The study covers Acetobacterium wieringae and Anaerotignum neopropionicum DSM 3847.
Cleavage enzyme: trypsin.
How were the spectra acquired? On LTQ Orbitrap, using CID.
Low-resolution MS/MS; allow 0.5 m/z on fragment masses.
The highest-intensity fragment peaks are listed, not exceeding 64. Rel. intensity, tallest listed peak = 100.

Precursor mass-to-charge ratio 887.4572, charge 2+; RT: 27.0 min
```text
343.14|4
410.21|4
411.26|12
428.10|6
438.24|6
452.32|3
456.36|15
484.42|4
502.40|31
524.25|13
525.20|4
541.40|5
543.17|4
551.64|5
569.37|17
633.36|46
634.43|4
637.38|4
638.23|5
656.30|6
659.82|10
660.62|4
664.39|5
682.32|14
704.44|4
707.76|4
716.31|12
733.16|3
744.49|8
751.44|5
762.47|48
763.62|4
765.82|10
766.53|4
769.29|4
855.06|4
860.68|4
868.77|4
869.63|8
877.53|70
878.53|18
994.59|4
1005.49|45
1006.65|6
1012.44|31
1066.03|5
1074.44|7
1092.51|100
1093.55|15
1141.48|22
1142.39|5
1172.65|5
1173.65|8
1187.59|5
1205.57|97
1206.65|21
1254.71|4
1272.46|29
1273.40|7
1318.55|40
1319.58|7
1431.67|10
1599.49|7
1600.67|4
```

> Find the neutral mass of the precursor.
In daltons, 1772.900, from (m/z − 1.00728) × 2.

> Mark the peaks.
343.14 = b4+ | 438.24 = b5-H2O+ | 456.36 = b5+ | 502.40 = y4+ | 541.40 = a6+ | 569.37 = b6+ | 633.36 = y5+ | 634.43 = y5+ 13C | 659.82 = y11++ | 664.39 = b7-H2O+ | 682.32 = b7+ | 716.31 = y12++ | 744.49 = y6-H2O+ | 751.44 = b8-H2O+ | 762.47 = y6+ | 763.62 = y6+ 13C | 765.82 = y13++ | 769.29 = b8+ | 869.63 = a9+ | 877.53 = y7+ | 994.59 = b10-H2O+ | 1005.49 = y8+ | 1006.65 = y8+ 13C | 1012.44 = b10+ | 1074.44 = y9-H2O+ | 1092.51 = y9+ | 1093.55 = y9+ 13C | 1141.48 = b11+ | 1142.39 = b11+ 13C | 1187.59 = y10-H2O+ | 1205.57 = y10+ | 1206.65 = y10+ 13C | 1254.71 = b12-H2O+ | 1272.46 = b12+ | 1273.40 = b12+ 13C | 1318.55 = y11+ | 1319.58 = y11+ 13C | 1431.67 = y12+

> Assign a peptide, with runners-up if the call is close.
GGEVLILSKDEMPTER, 0.99

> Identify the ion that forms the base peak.
m/z 1092.51: y9+, the last 9 residues (SKDEMPTER), charge 1+.